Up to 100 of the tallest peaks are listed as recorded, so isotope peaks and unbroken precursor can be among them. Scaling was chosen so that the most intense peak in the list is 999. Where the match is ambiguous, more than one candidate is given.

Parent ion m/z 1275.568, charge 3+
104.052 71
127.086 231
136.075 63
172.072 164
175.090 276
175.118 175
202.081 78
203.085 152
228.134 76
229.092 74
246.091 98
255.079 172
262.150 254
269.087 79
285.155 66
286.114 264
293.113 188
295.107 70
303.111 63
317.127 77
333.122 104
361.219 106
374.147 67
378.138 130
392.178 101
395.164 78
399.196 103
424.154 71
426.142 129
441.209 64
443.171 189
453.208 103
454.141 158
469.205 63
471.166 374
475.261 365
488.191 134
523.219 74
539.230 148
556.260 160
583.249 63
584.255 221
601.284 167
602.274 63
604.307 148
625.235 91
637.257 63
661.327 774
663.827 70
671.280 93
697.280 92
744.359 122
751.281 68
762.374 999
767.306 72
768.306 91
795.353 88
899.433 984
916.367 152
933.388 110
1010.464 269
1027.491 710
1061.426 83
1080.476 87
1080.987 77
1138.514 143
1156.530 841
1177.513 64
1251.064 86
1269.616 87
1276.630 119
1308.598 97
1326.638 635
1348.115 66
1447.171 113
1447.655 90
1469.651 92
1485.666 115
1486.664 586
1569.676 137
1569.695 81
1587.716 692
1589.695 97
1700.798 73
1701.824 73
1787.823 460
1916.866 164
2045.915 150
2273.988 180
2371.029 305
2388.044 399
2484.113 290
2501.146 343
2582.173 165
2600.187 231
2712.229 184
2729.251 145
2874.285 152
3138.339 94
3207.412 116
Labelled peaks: y1 +R = 175.118; y2 +S = 262.150; y3 +V = 361.219; y4 +N = 475.261; y5 +E = 604.307; y6 +G = 661.327; y7 +T = 762.374; y8 +H = 899.433; y9 +Q = 1027.491; y10 +E = 1156.530; y11 +I = 1269.616; y12 +G = 1326.638; y12++ = 663.827; y13 +C(+57.02) = 1486.664; y14 +T = 1587.716; y15 +L = 1700.798; y16 +S = 1787.823; y17 +E = 1916.866; y18 +E = 2045.915; y19++ +N = 1080.476; y20 +N = 2273.988; y21 +N = 2388.044; y22 +L = 2501.146; y22++ = 1251.064; y23 +V = 2600.187; y24 +E = 2729.251; b2 +AM = 203.085; b3 +N = 317.127; b4 +G = 374.147; b5 +N = 488.191; b6 +L = 601.284; b9 +SNM = 933.388; y7-H2O = 744.359; y8-H2O++ = 441.209; y9-NH3 = 1010.464; y10-H2O = 1138.514; y13-NH3 = 1469.651; y14-H2O = 1569.695; y21-NH3 = 2371.029; y22-NH3 = 2484.113; y23-H2O = 2582.173; y24-NH3 = 2712.229; y25-H2O = 2874.285; y28-NH3 = 3207.412; b5-NH3 = 471.166; b6-NH3 = 584.255; b7-NH3 = 671.280; b9-NH3 = 916.367; a2 = 175.090; internal NG = 172.072; internal SN = 202.081; internal NL = 228.134; internal NN = 229.092; internal MN = 246.091; internal GNL = 285.155; internal NGN = 286.114; internal YE = 293.113; internal MNG = 303.111; internal SNM = 333.122; internal YEV = 392.178; internal EQH = 395.164; internal NGNL = 399.196; internal MYE = 424.154; internal MYEV = 523.219; immonium M = 104.052; immonium Y = 136.075; y19++ isotope = 1080.987
ID: AMNGNLSNMYEVLNNNEESLTC(+57.02)GIEQHTGENVSR, 99%
Modified residues: carbamidomethylation on C22 | Formula: C154H246N48O60S3 | Monoisotopic mass: 3823.6836 Da | Order not fixed by the main ion series: A1-M2, S7-M9

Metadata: Proteolysis: trypsin. For these measurements the instrument was Orbitrap Fusion Lumos.